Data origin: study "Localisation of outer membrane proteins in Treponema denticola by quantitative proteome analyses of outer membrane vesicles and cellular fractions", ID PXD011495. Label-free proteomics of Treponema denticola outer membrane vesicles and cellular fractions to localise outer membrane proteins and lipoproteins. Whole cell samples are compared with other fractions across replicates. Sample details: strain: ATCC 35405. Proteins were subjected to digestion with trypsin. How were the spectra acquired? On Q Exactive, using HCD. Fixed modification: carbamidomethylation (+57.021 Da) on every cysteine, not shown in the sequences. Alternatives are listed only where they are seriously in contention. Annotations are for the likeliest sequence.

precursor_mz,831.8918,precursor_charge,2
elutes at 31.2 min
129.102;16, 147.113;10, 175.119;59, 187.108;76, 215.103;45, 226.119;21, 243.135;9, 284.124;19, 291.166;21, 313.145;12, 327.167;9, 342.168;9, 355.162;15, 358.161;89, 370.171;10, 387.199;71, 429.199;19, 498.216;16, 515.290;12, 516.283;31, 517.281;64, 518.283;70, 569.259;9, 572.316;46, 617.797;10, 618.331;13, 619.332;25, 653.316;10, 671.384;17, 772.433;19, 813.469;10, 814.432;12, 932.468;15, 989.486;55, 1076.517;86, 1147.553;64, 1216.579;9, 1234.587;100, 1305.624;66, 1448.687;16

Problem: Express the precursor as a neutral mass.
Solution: Applying (m/z − 1.00728) × 2 yields 1661.769 Da.

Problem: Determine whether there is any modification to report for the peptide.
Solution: Yep: methylation on E3.

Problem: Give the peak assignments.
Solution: {"y1": 175.12, "a2": 187.11, "b2": 215.10, "int(VE(me))": 243.14, "b3": 358.16, "y3-NH3": 370.17, "y3": 387.20, "b4": 429.20, "b5-H2O": 498.22, "y4": 515.29, "b6-H2O": 569.26, "y5": 572.32, "y12 2+": 617.80, "y13 2+": 653.32, "y6": 671.38, "y7": 772.43, "y8": 932.47, "y9": 989.49, "y10": 1076.52, "y11": 1147.55, "y12-H2O": 1216.58, "y12": 1234.59, "y13": 1305.62, "y14": 1448.69}

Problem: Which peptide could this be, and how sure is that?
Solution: DVE(me)ASASGCTVGKPDR [highly likely]